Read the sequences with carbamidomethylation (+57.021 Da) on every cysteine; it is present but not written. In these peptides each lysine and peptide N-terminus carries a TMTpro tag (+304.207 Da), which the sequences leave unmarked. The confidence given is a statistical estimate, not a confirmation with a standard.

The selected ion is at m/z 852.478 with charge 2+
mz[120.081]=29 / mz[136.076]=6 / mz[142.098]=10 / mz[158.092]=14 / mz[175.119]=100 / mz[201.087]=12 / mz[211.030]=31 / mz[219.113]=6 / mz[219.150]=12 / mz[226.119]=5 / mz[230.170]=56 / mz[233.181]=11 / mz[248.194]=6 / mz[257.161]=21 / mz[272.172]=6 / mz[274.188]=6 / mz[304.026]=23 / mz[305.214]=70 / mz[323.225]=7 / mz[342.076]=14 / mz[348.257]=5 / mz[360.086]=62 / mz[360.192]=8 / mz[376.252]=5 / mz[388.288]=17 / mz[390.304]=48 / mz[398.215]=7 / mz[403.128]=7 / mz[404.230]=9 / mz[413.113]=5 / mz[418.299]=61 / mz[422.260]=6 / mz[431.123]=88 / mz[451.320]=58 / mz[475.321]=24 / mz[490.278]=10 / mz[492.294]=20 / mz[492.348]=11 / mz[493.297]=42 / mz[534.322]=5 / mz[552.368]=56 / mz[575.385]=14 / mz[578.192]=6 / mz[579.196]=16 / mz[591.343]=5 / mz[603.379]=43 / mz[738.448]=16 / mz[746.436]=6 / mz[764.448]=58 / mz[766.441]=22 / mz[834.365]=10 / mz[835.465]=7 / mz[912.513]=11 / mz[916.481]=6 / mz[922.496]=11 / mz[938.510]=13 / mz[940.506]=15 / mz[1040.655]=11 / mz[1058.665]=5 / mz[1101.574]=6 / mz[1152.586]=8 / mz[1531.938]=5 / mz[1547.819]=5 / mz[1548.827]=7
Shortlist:
1. LGQYSSPDTK, confident, 99%
Mods: only the fixed ones | Cleavages seen: 7 of 9 | Observed mass: 1702.941 Da | Order taken from the database: P7-D8
Peaks accounted for:
136.08	imm Y
305.21	whole tag
390.30	a1
418.30	b1
451.32	y1
475.32	b2
552.37	y2
575.39	a3
603.38	b3
738.45	a4
746.44	y4-H2O
764.45	y4
766.44	b4
835.47	b5-H2O
912.51	a6
922.50	b6-H2O
938.51	y6
940.51	b6
1101.57	y7
1152.59	b8

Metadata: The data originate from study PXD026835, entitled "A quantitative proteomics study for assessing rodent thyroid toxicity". Species: Rattus norvegicus. Experimental condition: strain: Wistar (RjHan:WI), male; material: liver; fraction: 1. Enzyme: trypsin. Fragmentation by HCD; spectra measured on Q Exactive HF.